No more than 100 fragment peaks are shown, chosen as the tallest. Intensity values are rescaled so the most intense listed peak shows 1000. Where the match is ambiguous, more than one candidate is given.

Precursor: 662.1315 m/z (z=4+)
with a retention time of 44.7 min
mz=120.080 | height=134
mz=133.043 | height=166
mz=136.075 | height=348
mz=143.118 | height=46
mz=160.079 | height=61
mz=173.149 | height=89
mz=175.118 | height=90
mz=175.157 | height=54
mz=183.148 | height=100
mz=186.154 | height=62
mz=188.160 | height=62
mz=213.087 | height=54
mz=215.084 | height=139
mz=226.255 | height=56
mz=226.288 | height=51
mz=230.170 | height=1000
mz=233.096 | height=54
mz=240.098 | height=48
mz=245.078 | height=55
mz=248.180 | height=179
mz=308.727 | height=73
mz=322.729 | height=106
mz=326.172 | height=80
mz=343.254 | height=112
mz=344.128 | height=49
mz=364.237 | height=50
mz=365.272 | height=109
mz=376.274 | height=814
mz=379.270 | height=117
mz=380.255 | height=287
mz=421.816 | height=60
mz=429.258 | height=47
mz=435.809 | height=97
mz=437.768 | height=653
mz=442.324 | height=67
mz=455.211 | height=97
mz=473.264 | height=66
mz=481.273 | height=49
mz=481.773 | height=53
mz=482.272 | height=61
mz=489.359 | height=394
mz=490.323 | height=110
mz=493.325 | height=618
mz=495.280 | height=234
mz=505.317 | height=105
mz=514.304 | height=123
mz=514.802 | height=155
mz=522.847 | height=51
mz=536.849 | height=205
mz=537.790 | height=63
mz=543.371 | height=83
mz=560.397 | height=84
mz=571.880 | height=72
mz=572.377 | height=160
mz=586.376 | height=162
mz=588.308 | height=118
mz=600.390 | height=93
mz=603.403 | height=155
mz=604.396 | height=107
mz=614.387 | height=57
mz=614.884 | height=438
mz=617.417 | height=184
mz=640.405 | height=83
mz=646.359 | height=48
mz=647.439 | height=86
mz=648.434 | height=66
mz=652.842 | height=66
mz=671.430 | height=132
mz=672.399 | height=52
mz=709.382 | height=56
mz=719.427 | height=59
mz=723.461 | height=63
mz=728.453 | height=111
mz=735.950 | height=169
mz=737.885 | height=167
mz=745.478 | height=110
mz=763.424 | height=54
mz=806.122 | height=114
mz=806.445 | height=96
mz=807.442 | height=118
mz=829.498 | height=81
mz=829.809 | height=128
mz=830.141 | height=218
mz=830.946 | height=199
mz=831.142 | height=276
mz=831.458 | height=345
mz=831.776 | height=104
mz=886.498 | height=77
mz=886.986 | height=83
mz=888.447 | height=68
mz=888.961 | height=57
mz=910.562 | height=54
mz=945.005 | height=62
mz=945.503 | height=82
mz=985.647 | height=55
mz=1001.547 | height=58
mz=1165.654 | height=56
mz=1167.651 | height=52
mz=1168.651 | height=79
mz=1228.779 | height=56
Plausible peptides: unknown
Observed mass: 2644.497 Da

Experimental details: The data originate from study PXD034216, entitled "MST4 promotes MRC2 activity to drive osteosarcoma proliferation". The biological source of the sample is Homo sapiens. The sample: strain: SaOS-2; material: osteosarcoma cells; tmt mix: MST4 overexpression and empty vector control, three replicates each. The digestion used trypsin. Acquired on Orbitrap Fusion with HCD.